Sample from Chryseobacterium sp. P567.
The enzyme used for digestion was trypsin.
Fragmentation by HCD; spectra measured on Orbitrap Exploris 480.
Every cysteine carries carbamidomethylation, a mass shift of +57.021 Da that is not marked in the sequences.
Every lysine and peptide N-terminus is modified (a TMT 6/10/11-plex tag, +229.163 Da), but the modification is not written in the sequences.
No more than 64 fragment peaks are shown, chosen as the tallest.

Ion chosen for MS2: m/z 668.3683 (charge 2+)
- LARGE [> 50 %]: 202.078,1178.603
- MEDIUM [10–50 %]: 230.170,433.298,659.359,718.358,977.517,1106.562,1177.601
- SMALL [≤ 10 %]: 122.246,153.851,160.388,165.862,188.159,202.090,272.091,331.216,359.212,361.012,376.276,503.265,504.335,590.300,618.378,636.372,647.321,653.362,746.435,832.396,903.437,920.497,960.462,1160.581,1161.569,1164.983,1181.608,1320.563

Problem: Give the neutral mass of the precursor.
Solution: 1334.722 Da. Working: subtract the proton mass 1.00728 from the m/z, then multiply by 2.

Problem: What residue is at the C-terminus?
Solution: Lysine, i.e. K.

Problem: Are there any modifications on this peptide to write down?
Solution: Nope.

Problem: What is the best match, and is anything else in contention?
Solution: EGSSGANAGK [99%]

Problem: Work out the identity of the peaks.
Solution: tag ion at 230.170 | a(1) at 331.216 | b(1) at 359.212 | y(1) at 376.276 | y(2) at 433.298 | b(3) at 503.265 | y(3) at 504.335 | b(4) at 590.300 | y(4) at 618.378 | b(5) at 647.321 | prec-H2O++ at 659.359 | b(6) at 718.358 | y(6) at 746.435 | b(7) at 832.396 | b(8) at 903.437 | y(8) at 920.497 | b(9) at 960.462 | y(9) at 977.517

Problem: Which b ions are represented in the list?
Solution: b1, b3, b4, b5, b6, b7, b8 and b9.

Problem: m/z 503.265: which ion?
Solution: That peak, m/z 503.265, is b(3): the first 3 residues (EGS), charge 1+.

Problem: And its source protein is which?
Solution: DUF4266 domain-containing protein (EG352_07670, A0AAD1DV05, Chryseobacterium indologenes), residues 56 to 65 (other genes whose proteins hold it: 3).

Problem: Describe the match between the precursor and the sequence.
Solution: The theoretical value, m/z 668.3671, yields a relative error of +1.8 ppm.